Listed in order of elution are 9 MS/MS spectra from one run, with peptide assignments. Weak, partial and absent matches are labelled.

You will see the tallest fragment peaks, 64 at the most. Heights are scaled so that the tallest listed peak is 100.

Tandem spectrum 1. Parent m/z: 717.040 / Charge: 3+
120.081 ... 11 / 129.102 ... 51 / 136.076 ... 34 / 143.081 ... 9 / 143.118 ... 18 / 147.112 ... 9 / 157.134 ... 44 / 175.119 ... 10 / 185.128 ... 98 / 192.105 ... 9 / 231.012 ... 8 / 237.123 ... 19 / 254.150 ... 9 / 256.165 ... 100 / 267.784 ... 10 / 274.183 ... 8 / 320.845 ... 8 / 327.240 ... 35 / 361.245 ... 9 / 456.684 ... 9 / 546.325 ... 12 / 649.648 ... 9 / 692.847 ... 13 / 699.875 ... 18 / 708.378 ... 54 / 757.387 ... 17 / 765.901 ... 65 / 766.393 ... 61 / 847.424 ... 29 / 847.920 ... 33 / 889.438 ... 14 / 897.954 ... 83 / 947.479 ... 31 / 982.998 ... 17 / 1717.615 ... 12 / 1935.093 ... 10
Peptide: LAAVTYN(+0.98)GVDNNKNKGQLTK
Confidence in the match: highly likely, 85%
Not ruled out: none of these (less likely, 15%)
PTMs: deamidation on N7
Intensity explained: 74%
Ions assigned:
y1-H2O	129.10
Imm-Y	136.08
internal AA	143.08
y1	147.11
a2	157.13
b2	185.13
b3	256.17
y3	361.25
y5	546.33
y13-NH3++	699.88
y13++	708.38
y14-NH3++	757.39
y14++	765.90
y15++	847.42
y15++ isotope	847.92
y16-NH3++	889.44
y16++	897.95
y17++	947.48
y18++	983.00

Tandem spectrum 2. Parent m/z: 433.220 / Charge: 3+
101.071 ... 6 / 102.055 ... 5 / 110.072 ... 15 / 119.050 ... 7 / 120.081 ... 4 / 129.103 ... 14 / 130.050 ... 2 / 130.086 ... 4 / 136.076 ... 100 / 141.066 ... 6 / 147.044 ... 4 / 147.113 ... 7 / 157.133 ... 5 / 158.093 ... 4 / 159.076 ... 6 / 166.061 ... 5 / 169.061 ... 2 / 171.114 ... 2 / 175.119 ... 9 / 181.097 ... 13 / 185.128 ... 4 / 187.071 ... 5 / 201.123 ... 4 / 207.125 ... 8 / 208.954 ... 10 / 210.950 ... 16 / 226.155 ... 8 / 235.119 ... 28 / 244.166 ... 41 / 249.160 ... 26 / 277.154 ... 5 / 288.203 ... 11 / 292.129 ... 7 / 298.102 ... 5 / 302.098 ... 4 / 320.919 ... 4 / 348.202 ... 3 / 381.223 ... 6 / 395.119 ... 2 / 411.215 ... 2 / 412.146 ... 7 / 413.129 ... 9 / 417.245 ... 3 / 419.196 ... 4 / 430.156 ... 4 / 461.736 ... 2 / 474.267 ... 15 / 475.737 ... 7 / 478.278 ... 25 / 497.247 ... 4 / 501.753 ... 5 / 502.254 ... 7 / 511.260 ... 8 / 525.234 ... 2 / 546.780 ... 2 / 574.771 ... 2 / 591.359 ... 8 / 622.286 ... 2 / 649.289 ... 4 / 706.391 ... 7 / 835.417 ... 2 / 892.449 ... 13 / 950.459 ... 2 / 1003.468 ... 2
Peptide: IYQ(+0.98)GEDLPHPK
Confidence in the match: highly likely, 95%
PTMs: deamidation on Q3
Intensity explained: 61%
Ions assigned:
Imm-E	102.06
Imm-H	110.07
y1-H2O	129.10
y1-NH3	130.09
Imm-Y	136.08
y1	147.11
internal Q(+0.98)G-CO	159.08
internal Q(+0.98)G	187.07
internal PH-CO	207.13
y2-H2O	226.16
internal PH	235.12
y2	244.17
a2	249.16
b2	277.15
internal GED	302.10
internal LPH	348.20
y3	381.22
y4	478.28
y5	591.36
y6	706.39
y7	835.42
y8	892.45
y9-H2O	1003.47

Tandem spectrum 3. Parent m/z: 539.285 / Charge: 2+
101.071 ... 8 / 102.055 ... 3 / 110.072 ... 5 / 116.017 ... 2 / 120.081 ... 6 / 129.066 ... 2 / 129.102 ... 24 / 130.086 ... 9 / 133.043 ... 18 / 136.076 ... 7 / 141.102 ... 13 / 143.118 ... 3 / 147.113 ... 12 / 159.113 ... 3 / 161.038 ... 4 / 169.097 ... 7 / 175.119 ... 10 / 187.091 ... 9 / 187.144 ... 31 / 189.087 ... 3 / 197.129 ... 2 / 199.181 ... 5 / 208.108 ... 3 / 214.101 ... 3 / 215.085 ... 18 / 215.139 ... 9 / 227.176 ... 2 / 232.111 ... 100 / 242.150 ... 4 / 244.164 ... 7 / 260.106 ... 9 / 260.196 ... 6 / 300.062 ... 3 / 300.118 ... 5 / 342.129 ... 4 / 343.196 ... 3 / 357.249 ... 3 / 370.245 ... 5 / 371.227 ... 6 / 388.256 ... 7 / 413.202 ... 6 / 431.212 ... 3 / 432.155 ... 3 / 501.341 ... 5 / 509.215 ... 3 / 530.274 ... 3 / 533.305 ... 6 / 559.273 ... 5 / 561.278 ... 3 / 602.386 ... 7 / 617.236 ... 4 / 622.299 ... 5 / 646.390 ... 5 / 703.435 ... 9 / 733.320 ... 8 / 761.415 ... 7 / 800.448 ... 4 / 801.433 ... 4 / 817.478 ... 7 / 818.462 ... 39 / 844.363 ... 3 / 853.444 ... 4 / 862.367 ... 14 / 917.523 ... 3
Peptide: C(+57.02)VN(+0.98)TTLQIK
Confidence in the match: almost certain, 99%
PTMs: carbamidomethylation on C1 and deamidation on N3
Intensity explained: 60%
Ions assigned:
Imm-Q	101.07
y1-H2O	129.10
y1-NH3	130.09
a1	133.04
y1	147.11
internal TL-CO	187.14
internal TL-H2O	197.13
internal TL	215.14
a2	232.11
internal LQ	242.15
b2	260.11
y2	260.20
internal TLQ	343.20
y3-H2O	370.25
y3-NH3	371.23
y3	388.26
internal N(+0.98)TTL	431.21
y4	501.34
precursor-H2O++	530.27
y5	602.39
y6	703.44
y7-H2O	800.45
y7-NH3	801.43
y7	818.46
y8	917.52

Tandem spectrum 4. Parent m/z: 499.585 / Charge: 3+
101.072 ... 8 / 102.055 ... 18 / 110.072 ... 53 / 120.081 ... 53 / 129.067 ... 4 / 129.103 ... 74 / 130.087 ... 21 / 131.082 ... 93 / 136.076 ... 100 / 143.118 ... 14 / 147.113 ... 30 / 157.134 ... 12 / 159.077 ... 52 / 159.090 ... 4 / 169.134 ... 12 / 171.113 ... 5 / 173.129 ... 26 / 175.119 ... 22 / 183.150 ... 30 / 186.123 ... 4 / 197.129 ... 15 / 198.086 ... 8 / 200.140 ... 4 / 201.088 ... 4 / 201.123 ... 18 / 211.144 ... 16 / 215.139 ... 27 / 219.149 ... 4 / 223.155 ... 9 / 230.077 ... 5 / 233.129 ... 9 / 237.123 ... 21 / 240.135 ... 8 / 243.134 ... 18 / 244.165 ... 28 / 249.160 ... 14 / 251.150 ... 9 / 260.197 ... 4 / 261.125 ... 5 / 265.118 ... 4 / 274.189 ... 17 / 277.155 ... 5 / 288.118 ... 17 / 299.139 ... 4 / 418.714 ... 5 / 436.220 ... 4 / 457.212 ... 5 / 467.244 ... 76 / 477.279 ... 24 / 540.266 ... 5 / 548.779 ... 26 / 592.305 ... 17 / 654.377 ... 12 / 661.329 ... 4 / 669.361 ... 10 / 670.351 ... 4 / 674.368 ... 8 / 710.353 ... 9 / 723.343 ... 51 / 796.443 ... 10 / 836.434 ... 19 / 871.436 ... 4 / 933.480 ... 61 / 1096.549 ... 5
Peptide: SAEIYPIMDKSSR
Confidence in the match: almost certain, 99%
PTMs: none
Intensity explained: 57%
Ions assigned:
Imm-E	102.06
a2	131.08
Imm-Y	136.08
b2	159.08
y1	175.12
internal PI-CO	183.15
internal AE	201.09
internal PI	211.14
internal EI-CO	215.14
internal YP-CO	233.13
internal EI	243.13
internal IY-CO	249.16
internal YP	261.13
internal IY	277.16
b3	288.12
y7++	418.71
internal PIMD	457.21
y8++	467.24
y4	477.28
y9-NH3++	540.27
y9++	548.78
y5	592.31
b6	661.33
y6	723.34
y7	836.43
y8	933.48
y9	1096.55

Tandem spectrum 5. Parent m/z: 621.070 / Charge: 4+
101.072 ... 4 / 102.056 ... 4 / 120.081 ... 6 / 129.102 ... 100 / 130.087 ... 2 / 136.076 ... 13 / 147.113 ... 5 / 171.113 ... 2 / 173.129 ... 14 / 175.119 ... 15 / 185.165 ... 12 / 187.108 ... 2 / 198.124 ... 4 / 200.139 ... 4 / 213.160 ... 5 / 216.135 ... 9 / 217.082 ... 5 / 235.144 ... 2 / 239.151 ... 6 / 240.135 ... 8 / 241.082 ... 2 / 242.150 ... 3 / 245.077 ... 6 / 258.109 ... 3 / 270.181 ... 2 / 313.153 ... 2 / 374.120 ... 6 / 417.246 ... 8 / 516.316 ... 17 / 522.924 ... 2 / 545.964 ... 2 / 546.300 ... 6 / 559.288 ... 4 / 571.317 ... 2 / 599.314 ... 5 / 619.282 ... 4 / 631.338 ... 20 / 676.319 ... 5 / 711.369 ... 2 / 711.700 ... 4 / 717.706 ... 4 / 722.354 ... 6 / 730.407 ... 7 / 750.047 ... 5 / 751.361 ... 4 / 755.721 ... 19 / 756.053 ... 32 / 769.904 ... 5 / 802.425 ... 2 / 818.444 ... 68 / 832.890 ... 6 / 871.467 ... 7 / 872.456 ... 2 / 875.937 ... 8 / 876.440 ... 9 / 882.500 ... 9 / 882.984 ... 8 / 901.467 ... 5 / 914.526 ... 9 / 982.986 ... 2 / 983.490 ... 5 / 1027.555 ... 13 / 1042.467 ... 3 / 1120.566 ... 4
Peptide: SKDEEQ(+0.98)KPQQRPDLAVDVLER
Confidence in the match: more likely than not, 70%
Not ruled out: SKDEEQKPQQRPDLAVDVLER with an M+1 precursor (less likely, 25%)
The 1 Da shift has two readings: isotope or deamidation.
Ions assigned under the best match:
Imm-Q	101.07
Imm-E	102.06
y1	175.12
b2-H2O	198.12
b2	216.14
b3-H2O	313.15
internal DEE	374.12
y3	417.25
y4	516.32
y14+++	545.96
y20++++	599.31
y5	631.34
y18+++	717.71
internal PQQRPD	722.35
y6	730.41
y19+++	756.05
y13++	769.90
y14++	818.44
b15++	876.44
y15++	882.50
y8	914.53
b17++	983.49

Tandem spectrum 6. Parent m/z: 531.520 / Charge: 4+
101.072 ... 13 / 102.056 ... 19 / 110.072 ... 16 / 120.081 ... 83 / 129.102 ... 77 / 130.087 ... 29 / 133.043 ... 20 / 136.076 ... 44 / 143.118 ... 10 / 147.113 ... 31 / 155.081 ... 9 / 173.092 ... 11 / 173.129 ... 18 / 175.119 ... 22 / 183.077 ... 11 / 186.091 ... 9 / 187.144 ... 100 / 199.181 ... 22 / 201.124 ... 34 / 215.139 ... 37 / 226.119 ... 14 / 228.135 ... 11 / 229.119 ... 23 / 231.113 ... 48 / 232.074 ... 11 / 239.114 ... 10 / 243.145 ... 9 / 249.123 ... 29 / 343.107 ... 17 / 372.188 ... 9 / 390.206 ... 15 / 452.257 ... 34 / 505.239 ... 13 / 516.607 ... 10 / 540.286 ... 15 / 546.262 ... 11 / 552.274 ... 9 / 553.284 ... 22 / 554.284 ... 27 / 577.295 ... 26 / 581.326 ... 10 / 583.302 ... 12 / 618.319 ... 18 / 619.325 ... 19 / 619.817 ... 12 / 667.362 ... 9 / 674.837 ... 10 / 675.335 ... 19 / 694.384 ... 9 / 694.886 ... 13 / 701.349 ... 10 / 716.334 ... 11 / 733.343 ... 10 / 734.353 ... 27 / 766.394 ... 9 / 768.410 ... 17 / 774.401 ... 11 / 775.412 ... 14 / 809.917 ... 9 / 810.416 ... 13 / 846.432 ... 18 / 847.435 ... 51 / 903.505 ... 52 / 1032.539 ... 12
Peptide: EFVEAC(+57.02)LNKEPSFRPTAK
Confidence in the match: highly likely, 90%
PTMs: carbamidomethylation on C6
Intensity explained: 40%
Ions assigned:
a1	102.06
Imm-F	120.08
y1-H2O	129.10
y1-NH3	130.09
Imm-C(cam)	133.04
y1	147.11
y2-NH3	201.12
a2	249.12
internal NKE	372.19
y8++	452.26
b4	505.24
y13+++	516.61
y14+++	540.29
b9++	546.26
y15+++	583.30
y12++	694.38
y12++ isotope	694.89
y13++	774.40
y14++	809.92
y14++ isotope	810.42
y8	903.51
y9	1032.54

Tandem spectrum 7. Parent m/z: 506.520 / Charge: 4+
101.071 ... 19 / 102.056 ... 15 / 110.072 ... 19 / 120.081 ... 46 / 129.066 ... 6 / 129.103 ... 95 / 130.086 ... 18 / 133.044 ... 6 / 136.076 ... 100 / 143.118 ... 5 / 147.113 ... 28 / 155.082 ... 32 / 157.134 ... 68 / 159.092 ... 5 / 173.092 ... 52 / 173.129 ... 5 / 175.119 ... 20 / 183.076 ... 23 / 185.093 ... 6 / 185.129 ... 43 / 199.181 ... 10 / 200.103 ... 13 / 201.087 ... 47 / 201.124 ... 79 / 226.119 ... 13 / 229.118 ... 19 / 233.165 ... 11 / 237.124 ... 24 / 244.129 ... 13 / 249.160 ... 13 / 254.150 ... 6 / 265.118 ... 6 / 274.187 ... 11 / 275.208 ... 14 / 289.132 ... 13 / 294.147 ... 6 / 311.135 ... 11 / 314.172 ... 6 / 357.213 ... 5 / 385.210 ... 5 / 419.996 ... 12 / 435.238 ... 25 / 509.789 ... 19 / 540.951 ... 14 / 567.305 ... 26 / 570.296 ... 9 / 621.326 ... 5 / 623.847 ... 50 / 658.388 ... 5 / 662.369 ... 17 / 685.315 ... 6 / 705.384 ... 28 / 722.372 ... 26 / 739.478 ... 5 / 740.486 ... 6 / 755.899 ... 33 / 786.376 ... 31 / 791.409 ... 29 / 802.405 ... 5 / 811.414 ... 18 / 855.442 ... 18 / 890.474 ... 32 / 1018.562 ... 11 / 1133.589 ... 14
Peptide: LAEAQTYLDKVENIC(+57.02)KK
Confidence in the match: almost certain, 99%
PTMs: carbamidomethylation on C15
Intensity explained: 75%
Ions assigned:
Imm-Q	101.07
Imm-E	102.06
y1-H2O	129.10
y1-NH3	130.09
Imm-C(cam)	133.04
Imm-Y	136.08
y1	147.11
a2	157.13
internal AE-CO	173.09
internal AE-H2O	183.08
b2	185.13
internal AQ	200.10
internal AE	201.09
internal LD-CO	201.12
internal LD	229.12
internal TY-CO	237.12
internal DK	244.13
internal TY	265.12
y2	275.21
internal C(+57.02)K	289.13
b3	314.17
a4	357.21
b4	385.21
y3	435.24
y8++	509.79
b10++	567.31
y10++	623.85
y5	662.37
y11++	705.38
y12++	755.90
y6	791.41
y13-NH3++	811.41
y14++	855.44
b8	890.47
y8	1018.56
b10	1133.59

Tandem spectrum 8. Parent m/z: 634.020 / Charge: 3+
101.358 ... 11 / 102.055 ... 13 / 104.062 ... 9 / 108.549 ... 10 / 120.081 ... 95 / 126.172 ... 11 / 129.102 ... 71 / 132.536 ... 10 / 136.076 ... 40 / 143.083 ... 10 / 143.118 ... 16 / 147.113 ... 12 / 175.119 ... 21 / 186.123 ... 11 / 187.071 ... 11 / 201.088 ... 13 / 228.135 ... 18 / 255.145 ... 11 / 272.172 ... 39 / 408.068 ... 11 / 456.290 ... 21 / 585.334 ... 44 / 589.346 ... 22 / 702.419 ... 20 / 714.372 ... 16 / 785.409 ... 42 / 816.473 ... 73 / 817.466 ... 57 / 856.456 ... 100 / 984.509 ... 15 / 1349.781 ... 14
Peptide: TRLAFLNVQAAEEALPR with an M+1 precursor
Confidence in the match: highly likely, 90%
PTMs: none
Intensity explained: 67%
Ions assigned:
Imm-E	102.06
Imm-F	120.08
internal AA	143.08
y1	175.12
b3++	186.12
internal AE	201.09
internal LN	228.14
y2-NH3	255.15
y2	272.17
y4	456.29
y5	585.33
b5	589.35
b6	702.42
y6	714.37
y7	785.41
b7	816.47
y8	856.46
y9	984.51

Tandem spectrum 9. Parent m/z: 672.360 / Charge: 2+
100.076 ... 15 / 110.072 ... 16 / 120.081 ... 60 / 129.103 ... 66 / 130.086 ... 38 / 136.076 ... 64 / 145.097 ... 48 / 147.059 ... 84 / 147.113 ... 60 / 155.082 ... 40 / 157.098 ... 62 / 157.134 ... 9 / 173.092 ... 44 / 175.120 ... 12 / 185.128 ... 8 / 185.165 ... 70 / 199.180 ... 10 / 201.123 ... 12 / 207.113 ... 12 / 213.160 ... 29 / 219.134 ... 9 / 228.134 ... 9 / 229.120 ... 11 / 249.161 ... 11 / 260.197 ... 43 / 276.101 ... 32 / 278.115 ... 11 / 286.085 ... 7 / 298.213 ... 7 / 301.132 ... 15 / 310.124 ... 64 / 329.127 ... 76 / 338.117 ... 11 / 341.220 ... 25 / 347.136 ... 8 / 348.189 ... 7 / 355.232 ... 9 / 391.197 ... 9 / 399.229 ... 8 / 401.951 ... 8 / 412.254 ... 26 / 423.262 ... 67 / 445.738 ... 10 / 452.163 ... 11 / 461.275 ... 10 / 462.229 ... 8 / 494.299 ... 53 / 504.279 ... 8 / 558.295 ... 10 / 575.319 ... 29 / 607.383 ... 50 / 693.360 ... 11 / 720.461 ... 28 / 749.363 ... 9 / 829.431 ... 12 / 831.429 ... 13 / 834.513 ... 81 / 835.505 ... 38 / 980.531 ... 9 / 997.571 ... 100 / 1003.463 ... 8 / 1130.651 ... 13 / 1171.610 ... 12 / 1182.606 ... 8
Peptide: (+43.01)-ATMYNLLAYIK
Confidence in the match: highly likely, 90%
PTMs: carbamylation on the N-terminus
Intensity explained: 47%
Ions assigned:
y1-H2O	129.10
y1-NH3	130.09
Imm-Y	136.08
y1	147.11
y2	260.20
internal LLA	298.21
b3-H2O	329.13
internal NLL	341.22
b3	347.14
internal LAY	348.19
internal YNL	391.20
internal NLLA	412.25
y3	423.26
internal LLAY	461.28
y4	494.30
internal YNLL	504.28
y5	607.38
y6	720.46
y7	834.51
y8-NH3	980.53
y8	997.57

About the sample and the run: Organism: Homo sapiens. The sample: material: peripheral blood mononuclear cells; treatment: inflammatory stimulation plus dexamethasone; extract: cytoplasmic proteins. Digest: trypsin. Fragmentation technique: HCD.